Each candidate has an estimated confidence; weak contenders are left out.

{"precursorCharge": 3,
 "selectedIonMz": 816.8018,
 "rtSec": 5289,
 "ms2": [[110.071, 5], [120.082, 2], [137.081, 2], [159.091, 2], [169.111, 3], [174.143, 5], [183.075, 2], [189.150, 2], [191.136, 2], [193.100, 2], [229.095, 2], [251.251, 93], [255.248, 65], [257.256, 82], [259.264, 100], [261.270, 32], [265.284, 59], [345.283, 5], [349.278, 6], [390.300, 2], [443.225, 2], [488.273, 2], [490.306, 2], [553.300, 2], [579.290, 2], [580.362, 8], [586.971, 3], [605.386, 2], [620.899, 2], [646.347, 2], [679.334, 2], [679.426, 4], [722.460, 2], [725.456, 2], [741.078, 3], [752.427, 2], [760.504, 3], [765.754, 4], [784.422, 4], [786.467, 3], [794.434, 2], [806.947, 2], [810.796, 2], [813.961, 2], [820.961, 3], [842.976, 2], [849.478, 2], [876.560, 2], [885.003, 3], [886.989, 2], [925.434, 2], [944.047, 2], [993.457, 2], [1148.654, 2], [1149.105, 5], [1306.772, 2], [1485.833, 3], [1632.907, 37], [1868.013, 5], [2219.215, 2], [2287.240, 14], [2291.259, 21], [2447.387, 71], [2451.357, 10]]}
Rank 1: (tmtpro)-VNYAAGQAEK(tmtpro)EVEK(tmtpro)
Certainty: 90%
Theoretical neutral mass: 2447.3842 Da
Precursor error: -0.2 ppm
Backbone bonds with an ion: 5 of 13
Order not fixed by the main ion series: V1-A4, A5-E9, E13-K14
Interpreted peaks:
580.362 y2
620.899 y5²⁺
679.426 y3
752.427 b4
810.796 precursor-H2O³⁺
820.961 b10²⁺

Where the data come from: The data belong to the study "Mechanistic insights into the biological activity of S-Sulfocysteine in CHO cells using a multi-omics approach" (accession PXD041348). Sample organism: Cricetulus griseus. Experimental condition: run type: fraction series; strain: CHO-K1 GS; material: cells; extract: tryptic peptides, high pH reversed-phase fraction; fraction: fraction 3. The protease here was trypsin. Measured on timsTOF Pro.